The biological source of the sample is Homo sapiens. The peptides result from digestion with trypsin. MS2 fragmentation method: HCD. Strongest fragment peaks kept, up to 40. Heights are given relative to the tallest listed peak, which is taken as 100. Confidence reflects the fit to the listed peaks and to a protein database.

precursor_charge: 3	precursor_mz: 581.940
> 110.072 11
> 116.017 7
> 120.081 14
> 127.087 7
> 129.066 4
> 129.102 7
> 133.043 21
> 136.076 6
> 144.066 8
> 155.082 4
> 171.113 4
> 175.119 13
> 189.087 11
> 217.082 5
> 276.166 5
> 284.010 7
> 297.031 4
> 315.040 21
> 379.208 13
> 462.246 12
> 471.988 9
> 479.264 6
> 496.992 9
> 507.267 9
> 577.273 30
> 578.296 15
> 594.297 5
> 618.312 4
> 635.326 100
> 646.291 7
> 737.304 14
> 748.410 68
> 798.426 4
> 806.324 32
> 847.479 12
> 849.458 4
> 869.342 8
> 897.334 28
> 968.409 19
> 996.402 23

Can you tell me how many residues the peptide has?
Residue count: 15.

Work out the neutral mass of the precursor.
That works out to 1742.798 Da: (m/z − 1.00728) × 3.

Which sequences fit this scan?
1) RFSADC(cam)C(cam)VLGAQGFR | confident

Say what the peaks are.
mz,ion
175.119,y(1)
379.208,y(3)
507.267,y(4)
635.326,y(6)
748.410,y(7)
847.479,y(8)
462.246,b(4)
577.273,b(5)
737.304,b(6)
897.334,b(7)
996.402,b(8)
869.342,a(7)
968.409,a(8)
129.066,int GA
171.113,int LG
120.081,imm(F)
133.043,imm(C(cam))

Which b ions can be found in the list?
b4, b5, b6, b7 and b8.

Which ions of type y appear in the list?
y1, y3, y4, y6, y7 and y8.